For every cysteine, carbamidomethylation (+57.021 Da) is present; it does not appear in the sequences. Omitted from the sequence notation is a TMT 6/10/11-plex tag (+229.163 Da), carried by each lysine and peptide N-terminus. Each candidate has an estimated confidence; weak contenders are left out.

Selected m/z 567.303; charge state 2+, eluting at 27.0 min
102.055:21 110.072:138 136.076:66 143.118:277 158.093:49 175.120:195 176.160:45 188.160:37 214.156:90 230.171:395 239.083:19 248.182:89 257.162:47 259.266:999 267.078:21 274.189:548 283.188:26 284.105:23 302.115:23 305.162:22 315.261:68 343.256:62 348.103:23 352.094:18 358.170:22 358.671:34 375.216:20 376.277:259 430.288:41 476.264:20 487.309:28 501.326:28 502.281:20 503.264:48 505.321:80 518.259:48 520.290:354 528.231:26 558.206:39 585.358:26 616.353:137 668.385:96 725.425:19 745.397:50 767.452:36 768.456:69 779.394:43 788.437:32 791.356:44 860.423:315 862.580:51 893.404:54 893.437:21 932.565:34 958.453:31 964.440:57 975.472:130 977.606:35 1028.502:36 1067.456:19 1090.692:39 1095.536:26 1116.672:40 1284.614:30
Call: ISADEDVR, almost certain, 99%
Molecular formula: C44[13C]4H81N12[15N]O18
Monoisotopic mass: 1132.5927 Da
Intensity explained: 35%
Cleavages seen: 7 of 7
Residues the ladder does not order: none
Ions assigned: y1 = 175.120 | y2 = 274.189 | y4 = 518.259 | y7 = 791.356 | b1 = 343.256 | b2 = 430.288 | b3 = 501.326 | b4 = 616.353 | b5 = 745.397 | b6 = 860.423 | y1-NH3 = 158.093 | y2-NH3 = 257.162 | a1 = 315.261 | E immonium = 102.055 | whole tag = 230.171

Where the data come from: The sample analysed here came from Bacillus subtilis PY79. Sample details: strain: PY79; material: mature spores; extract: high pH reversed-phase peptide fraction; fraction: 1. Protein digestion was performed with trypsin. Which instrument? Orbitrap Fusion.